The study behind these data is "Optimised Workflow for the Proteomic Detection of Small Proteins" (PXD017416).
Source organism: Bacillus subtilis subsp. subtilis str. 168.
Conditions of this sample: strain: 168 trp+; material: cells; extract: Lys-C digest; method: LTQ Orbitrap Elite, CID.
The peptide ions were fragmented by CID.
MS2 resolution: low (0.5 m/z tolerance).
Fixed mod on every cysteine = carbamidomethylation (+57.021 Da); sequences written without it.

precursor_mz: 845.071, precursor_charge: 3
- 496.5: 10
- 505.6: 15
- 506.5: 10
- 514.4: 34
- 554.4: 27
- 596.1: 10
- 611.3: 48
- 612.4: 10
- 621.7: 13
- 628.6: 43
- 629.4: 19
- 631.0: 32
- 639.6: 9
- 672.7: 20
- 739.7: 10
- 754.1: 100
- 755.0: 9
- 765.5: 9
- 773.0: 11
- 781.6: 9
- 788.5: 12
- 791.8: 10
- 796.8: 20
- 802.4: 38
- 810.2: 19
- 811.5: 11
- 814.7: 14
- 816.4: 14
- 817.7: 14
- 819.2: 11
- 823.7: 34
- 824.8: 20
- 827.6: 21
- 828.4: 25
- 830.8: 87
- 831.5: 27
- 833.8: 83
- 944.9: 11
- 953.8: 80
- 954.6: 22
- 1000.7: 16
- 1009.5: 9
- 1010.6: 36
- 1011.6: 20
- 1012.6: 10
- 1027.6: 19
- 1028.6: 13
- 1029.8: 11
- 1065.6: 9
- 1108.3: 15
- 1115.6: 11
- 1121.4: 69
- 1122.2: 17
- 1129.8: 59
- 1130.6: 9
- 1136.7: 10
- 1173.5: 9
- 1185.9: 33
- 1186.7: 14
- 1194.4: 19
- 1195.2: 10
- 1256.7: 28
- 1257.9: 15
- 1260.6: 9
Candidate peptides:
  [Carbamyl]-RAIEDHFDYSPELERNLEEK | 0.70
Observed mass: 2532.191 Da
Assignments: y12^2 754.1, y15^2 953.8, b18^2 1129.8, b5-17 611.3, y10^2 or b5 628.6, b8^2 514.4, y10 1256.7, y11^2 or b16^3 672.7, b19^2 1194.4, b8 1027.6, y10+i 1257.9, b8+i 1028.6, y6 788.5, y13^2 811.5, b5-17+i 612.4, b9^2 596.1, b9-17 1173.5, b10^2 639.6, b6 765.5, b8-18 1009.5